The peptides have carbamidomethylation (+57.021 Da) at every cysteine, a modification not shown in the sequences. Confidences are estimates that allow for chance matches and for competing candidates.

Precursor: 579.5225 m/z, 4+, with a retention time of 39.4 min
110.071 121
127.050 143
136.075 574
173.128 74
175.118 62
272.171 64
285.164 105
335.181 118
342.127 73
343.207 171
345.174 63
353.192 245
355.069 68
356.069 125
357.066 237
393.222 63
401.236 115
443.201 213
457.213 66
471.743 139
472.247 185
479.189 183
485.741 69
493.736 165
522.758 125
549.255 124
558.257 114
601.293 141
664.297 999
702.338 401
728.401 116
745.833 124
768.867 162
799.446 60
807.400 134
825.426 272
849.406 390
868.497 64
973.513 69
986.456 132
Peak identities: [(175.12, "y1"), (272.17, "y2"), (343.21, "y3"), (472.25, "y4"), (601.29, "y5"), (702.34, "y6"), (849.41, "y7"), (986.46, "y8"), (493.74, "y8^2"), (558.26, "y9^2"), (664.30, "y11^2"), (443.20, "y11^3"), (745.83, "y12^2"), (457.21, "b4"), (825.43, "b8"), (549.26, "y9-18^2"), (807.40, "b8-18"), (485.74, "b9-18^2"), (285.16, "internal QR"), (342.13, "internal PDE"), (479.19, "internal PDEH"), (110.07, "imm H"), (136.08, "imm Y")]
Rank 1: GDQRPLGTYPDEHFTEEAPR
How sure: 99%
Lower-ranked matches: -
Mods: none
Calculated mass: 2314.0614 Da
Precursor mass error: -0.2 ppm
Matched intensity: 71%
Backbone bonds with an ion: 12 of 19
Protein match: Polyunsaturated fatty acid lipoxygenase ALOX15B (ALOX15B, O15296)
Species: Homo sapiens
Measured neutral mass: 2314.061 Da
Order not fixed by the main ion series: G1-R4, P5-T8, P10-D11

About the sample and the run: The sample was sourced from Homo sapiens. Fragmentation | HCD.